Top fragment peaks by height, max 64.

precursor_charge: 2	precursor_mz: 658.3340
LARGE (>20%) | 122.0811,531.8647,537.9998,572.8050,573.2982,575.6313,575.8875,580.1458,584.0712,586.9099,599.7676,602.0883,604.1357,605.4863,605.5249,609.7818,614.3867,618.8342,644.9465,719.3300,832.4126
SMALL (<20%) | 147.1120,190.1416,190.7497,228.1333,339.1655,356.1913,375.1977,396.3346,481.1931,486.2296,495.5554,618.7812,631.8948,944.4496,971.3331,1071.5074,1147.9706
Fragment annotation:
147.1120	y1+ +K
375.1977	y3+ +NN
719.3300	y6+ +TDQ
832.4126	y7+ +L
228.1333	b2+ +LN
356.1913	b3+ +Q
486.2296	y4-NH3+
1071.5074	y9-NH3+
339.1655	b3-NH3+
Top candidate: LNQQLTDQNNK
Probability correct: 0.99
Chemical formula: C53H90N18O21
Mass error: +0.5 ppm
Share of listed intensity explained: 15%
Cleavages seen: 6 of 10
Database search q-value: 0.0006

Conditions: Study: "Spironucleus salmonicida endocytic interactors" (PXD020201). The biological source of the sample is Spironucleus salmonicida. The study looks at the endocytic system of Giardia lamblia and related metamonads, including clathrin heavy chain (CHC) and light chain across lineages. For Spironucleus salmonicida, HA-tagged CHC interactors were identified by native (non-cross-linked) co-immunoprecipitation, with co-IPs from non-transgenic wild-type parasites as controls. Recorded for this sample: extract: native anti-HA co-immunoprecipitation eluate. Digested with trypsin. MS used: Orbitrap Fusion Lumos.